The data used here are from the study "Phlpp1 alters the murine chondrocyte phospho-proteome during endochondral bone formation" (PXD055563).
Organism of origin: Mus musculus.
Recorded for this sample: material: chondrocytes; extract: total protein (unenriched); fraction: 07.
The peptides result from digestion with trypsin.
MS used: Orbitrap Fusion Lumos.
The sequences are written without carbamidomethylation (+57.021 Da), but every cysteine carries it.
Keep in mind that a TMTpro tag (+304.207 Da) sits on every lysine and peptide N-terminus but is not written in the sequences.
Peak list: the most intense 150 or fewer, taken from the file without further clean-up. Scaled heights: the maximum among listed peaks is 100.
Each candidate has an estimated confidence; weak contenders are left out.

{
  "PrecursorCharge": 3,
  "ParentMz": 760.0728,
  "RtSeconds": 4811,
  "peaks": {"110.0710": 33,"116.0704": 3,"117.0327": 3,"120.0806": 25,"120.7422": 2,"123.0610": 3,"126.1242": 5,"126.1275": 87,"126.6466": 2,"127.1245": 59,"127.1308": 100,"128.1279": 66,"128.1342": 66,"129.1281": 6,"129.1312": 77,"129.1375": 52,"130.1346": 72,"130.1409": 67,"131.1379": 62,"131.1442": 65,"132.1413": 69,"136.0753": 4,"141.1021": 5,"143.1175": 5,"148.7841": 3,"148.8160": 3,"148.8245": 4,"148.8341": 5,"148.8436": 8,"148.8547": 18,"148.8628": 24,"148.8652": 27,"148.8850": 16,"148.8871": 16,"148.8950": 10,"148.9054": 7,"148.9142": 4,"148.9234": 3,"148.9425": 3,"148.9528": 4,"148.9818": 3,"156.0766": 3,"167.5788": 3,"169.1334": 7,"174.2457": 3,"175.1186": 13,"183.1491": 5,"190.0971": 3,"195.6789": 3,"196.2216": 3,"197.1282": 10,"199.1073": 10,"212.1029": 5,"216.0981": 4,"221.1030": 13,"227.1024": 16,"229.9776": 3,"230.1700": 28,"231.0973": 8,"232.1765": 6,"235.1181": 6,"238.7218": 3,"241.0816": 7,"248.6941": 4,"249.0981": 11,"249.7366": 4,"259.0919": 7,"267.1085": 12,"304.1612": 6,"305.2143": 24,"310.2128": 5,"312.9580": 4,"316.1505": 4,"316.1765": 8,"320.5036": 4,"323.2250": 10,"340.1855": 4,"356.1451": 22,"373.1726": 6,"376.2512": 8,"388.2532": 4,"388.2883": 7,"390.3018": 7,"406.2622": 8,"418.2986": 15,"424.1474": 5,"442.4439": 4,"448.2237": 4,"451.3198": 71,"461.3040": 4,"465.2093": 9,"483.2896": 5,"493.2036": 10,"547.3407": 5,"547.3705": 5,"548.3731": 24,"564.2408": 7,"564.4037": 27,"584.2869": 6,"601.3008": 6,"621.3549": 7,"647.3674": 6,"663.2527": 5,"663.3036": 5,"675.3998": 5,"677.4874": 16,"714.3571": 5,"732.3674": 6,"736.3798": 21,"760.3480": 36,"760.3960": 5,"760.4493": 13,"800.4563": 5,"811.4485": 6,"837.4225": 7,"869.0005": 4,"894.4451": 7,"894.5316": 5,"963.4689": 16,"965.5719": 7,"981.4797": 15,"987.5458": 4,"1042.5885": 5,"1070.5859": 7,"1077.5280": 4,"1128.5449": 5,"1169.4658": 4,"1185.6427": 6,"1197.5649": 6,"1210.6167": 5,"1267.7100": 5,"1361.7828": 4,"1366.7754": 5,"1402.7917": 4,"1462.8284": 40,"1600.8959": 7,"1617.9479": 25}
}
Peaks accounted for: 120.0806: Imm-F; 126.1242: reporter; 126.1275: reporter; 127.1245: reporter; 127.1308: reporter; 128.1279: reporter; 128.1342: reporter; 129.1281: reporter; 129.1312: reporter; 129.1375: reporter; 130.1346: reporter; 130.1409: reporter; 131.1379: reporter; 131.1442: reporter; 132.1413: reporter; 305.2143: cleaved tag; 406.2622: b1; 451.3198: y1; 564.4037: y2; 621.3549: b3; 677.4874: y3; 736.3798: b4; 837.4225: b5; 894.4451: b6; 963.4689: b7-H2O; 981.4797: b7; 1128.5449: b8; 1197.5649: b9-H2O
Match: TQSDTGSFSQEELLK
ID confidence: 0.99
Modified residues: only the fixed ones | Calculated monoisotopic mass: 2277.1986 Da | Mass error: -0.9 ppm | Explained intensity: 56% | Bond coverage: 10 of 14 | Precursor neutral mass: 2277.197 Da | Order not shown by the fragments: Q2-S3, S9-E12